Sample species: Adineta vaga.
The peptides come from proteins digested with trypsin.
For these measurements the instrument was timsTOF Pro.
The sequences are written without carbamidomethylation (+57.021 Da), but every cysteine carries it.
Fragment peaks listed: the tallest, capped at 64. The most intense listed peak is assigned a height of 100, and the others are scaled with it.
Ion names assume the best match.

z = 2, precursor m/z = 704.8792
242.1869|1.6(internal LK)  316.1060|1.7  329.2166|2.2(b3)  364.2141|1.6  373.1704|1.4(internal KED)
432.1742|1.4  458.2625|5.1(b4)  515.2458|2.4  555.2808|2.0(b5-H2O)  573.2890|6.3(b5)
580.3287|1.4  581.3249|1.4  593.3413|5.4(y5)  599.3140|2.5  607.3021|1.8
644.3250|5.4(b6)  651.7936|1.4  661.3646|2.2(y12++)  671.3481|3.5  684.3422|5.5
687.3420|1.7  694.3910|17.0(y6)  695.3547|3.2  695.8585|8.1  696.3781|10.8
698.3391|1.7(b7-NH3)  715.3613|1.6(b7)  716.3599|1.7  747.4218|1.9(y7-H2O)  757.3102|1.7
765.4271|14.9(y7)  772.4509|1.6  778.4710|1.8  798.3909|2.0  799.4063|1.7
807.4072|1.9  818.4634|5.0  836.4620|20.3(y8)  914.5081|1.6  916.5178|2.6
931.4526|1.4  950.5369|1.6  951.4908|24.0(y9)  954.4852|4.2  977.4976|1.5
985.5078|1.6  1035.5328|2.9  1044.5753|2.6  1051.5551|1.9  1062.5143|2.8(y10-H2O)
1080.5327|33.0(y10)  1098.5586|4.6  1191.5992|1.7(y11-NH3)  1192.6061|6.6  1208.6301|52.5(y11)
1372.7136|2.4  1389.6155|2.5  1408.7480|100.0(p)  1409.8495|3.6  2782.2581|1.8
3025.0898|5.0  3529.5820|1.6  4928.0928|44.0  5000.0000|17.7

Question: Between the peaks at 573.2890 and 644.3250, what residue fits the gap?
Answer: The match is alanine (A): gap 71.0360, residue mass 71.0371.

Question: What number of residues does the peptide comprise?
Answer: 13 residues long.

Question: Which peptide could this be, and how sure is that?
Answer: SLKEDAATFASLR [0.99]

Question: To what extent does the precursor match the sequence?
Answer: theoretical_mz=704.8752; error=+5.7 ppm.

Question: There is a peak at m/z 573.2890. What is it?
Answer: m/z 573.2890 is b5: the first 5 residues (SLKED), charge 1+.

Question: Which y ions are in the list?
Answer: y5, y6, y7, y8, y9, y10, y11 and y12.